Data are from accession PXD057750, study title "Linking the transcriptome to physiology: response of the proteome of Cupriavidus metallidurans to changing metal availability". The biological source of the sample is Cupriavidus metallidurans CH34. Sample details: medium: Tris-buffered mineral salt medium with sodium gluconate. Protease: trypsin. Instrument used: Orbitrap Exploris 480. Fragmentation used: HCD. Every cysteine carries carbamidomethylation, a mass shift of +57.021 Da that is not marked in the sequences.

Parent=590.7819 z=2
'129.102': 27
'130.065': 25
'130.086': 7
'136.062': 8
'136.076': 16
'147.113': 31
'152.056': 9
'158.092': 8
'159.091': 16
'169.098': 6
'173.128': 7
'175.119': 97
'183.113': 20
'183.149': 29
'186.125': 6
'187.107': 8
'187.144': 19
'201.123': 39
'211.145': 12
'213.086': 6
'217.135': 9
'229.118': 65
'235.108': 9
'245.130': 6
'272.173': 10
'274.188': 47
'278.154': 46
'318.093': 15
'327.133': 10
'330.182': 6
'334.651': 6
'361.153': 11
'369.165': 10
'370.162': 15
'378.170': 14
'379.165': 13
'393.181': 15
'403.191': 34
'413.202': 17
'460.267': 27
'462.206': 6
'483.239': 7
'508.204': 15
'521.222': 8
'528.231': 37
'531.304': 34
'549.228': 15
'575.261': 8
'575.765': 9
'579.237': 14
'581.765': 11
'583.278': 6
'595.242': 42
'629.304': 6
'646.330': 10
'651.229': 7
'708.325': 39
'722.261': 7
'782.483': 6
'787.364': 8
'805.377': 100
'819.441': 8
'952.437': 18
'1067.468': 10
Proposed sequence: LDFPLSDDMK, 0.99
Chemical formula: C52H81N11O18S; Calculated mass: 1179.5482 Da; Precursor mass error: +0.9 ppm; Backbone bonds with an ion: 9 of 9; Precursor neutral mass: 1179.549 Da; Order not fixed by the main ion series: none
Assignments:
129.10,y1-H2O
130.09,y1-NH3
147.11,y1
201.12,a2
229.12,b2
278.15,y2
318.09,int SDD
393.18,y3
403.19,y7++
413.20,int PLSD
508.20,y4
528.23,int PLSDD
595.24,y5
708.33,y6
787.36,y7-H2O
805.38,y7
952.44,y8
1067.47,y9